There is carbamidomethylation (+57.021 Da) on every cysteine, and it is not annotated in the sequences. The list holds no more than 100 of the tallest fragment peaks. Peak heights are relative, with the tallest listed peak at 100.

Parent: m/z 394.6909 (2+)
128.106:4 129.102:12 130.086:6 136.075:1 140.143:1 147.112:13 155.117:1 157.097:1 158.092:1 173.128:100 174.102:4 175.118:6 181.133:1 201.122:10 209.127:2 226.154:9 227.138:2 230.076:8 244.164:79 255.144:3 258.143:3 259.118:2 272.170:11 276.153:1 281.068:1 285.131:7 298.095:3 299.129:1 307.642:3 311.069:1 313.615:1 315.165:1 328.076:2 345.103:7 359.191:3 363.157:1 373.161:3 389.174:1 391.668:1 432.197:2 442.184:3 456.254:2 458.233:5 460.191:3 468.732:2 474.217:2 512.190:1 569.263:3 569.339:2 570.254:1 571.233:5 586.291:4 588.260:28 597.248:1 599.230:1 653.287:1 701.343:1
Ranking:
* SINDDPK (confidence 99%)
Mods: none
Formula: C32H53N9O14
Calculated monoisotopic mass: 787.3712 Da
Mass error: -5.0 ppm
Cleavages seen: 6 of 6
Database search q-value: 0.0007
Source protein: Nebulin (Neb, A0A571BF58)
Precursor neutral mass: 787.367 Da
Peptide ends: one end was not made by the enzyme
Explained peaks:
129.102 y1-H2O
130.086 y1-NH3
147.112 y1
173.128 a2
201.122 b2
226.154 y2-H2O
227.138 y2-NH3
230.076 internal-ND
244.164 y2
315.165 b3
345.103 internal-NDD
359.191 y3
474.217 y4
570.254 y5-H2O
571.233 y5-NH3
588.260 y5
701.343 y6

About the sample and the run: Sample: Mus musculus. Sample conditions: strain: C57BL/6J; material: quadriceps muscle; extract: multiplexed kinase inhibitor bead enrichment. Digestion enzyme: trypsin. MS2 spectra: HCD, acquired on Q Exactive HF.